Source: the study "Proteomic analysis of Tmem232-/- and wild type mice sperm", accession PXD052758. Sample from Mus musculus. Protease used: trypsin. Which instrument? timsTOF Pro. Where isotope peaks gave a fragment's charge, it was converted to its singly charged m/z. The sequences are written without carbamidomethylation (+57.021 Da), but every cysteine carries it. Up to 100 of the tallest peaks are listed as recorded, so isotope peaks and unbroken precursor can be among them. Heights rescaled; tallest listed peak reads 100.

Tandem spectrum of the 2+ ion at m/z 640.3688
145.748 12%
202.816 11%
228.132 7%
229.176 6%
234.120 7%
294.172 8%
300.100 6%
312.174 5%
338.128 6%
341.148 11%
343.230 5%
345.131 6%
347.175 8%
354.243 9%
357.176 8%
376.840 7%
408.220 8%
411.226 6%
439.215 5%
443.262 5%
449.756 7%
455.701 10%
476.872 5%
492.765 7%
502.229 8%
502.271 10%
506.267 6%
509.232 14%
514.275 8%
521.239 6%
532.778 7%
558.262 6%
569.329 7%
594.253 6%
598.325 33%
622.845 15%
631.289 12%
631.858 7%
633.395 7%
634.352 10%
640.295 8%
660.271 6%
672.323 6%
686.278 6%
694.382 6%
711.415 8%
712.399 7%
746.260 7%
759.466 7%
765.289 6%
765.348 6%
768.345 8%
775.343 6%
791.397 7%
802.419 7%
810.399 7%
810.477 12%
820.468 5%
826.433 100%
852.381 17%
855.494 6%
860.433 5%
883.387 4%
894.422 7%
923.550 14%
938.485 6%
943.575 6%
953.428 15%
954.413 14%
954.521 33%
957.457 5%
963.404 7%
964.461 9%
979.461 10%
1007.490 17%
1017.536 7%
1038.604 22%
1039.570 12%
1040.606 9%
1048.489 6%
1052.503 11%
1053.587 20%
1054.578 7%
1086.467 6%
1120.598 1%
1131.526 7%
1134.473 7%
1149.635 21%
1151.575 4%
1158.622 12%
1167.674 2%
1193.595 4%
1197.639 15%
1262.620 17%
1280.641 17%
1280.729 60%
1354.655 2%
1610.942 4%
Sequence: IQDLVLHNISK
Conf.: strong
Other contenders: n/a
PTMs: none
Formula: C57H98N16O17
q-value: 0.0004
Protein match: Cilia and flagella-associated protein 47 (Cfap47, A0A0G2JEB6)
Protein positions: 1201-1211
Organism: Mus musculus
Observed mass: 1278.723 Da
Residues whose order the peaks leave open: I1-Q2, H7-K11
Fragment assignments: y5 (598.325), y6 (711.415), y7 (810.477), y8 (923.550), y9 (1038.604), b3 (357.176), b5 (569.329), y4-H2O (443.262), y6-NH3 (694.382), y10-NH3 (1149.635), parent-NH3^2 (631.858)